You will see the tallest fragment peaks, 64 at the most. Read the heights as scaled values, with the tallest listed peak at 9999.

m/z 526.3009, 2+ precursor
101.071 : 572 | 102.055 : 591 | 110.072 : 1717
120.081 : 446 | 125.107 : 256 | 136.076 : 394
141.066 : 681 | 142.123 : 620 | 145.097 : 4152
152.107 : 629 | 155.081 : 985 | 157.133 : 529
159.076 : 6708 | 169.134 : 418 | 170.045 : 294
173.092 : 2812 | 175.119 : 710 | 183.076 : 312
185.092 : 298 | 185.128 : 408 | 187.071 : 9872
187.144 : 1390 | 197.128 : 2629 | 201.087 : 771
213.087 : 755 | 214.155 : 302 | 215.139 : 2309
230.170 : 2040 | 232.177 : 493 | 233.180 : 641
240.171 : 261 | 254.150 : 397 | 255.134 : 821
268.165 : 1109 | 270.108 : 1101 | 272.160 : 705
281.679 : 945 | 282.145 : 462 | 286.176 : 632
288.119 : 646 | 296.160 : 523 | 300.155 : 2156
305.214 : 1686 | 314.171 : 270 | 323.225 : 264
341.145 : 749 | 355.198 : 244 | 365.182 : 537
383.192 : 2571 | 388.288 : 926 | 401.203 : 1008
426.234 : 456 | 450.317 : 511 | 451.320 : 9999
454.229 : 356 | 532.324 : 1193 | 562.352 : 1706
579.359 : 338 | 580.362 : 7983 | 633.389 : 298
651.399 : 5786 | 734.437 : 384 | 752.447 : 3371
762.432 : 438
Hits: {"DALTAEK(+304.21)": "98%"}
Formula: C39[13C]7H79N9[15N]2O16
Monoisotopic mass: 1050.5882 Da
Error: -0.9 ppm
Share of listed intensity explained: 77%
Cleavages seen: 5 of 6
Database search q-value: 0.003
Species: Homo sapiens
Observed mass: 1050.587 Da
Residues the ladder does not order: D1-A2
Assigned peaks:
101.071 : 572 [?] | 102.055 : 591 [E immonium] | 110.072 : 1717 [?]
120.081 : 446 [?] | 125.107 : 256 [?] | 136.076 : 394 [?]
141.066 : 681 [?] | 142.123 : 620 [?] | 145.097 : 4152 [int(TA-CO)]
152.107 : 629 [?] | 155.081 : 985 [int(TA-H2O)] | 157.133 : 529 [int(AL-CO)]
159.076 : 6708 [a2] | 169.134 : 418 [?] | 170.045 : 294 [?]
173.092 : 2812 [int(TA)] | 175.119 : 710 [?] | 183.076 : 312 [int(AE-H2O)]
185.092 : 298 [?] | 185.128 : 408 [int(AL)] | 187.071 : 9872 [b2]
187.144 : 1390 [int(LT-CO)] | 197.128 : 2629 [int(LT-H2O)] | 201.087 : 771 [int(AE)]
213.087 : 755 [?] | 214.155 : 302 [?] | 215.139 : 2309 [int(LT)]
230.170 : 2040 [?] | 232.177 : 493 [?] | 233.180 : 641 [?]
240.171 : 261 [?] | 254.150 : 397 [?] | 255.134 : 821 [?]
268.165 : 1109 [int(ALT-H2O)] | 270.108 : 1101 [?] | 272.160 : 705 [a3]
281.679 : 945 [?] | 282.145 : 462 [b3-H2O] | 286.176 : 632 [int(ALT)]
288.119 : 646 [?] | 296.160 : 523 [?] | 300.155 : 2156 [b3]
305.214 : 1686 [cleaved tag] | 314.171 : 270 [?] | 323.225 : 264 [?]
341.145 : 749 [?] | 355.198 : 244 [?] | 365.182 : 537 [?]
383.192 : 2571 [b4-H2O] | 388.288 : 926 [?] | 401.203 : 1008 [b4]
426.234 : 456 [?] | 450.317 : 511 [?] | 451.320 : 9999 [y1]
454.229 : 356 [b5-H2O] | 532.324 : 1193 [?] | 562.352 : 1706 [y2-H2O]
579.359 : 338 [?] | 580.362 : 7983 [y2] | 633.389 : 298 [y3-H2O]
651.399 : 5786 [y3] | 734.437 : 384 [y4-H2O] | 752.447 : 3371 [y4]
762.432 : 438 [?]

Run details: The sample was taken from Homo sapiens. Conditions of this sample: strain: PC3; fraction: 18. Proteins were proteolysed with trypsin. Setup: Q Exactive, HCD.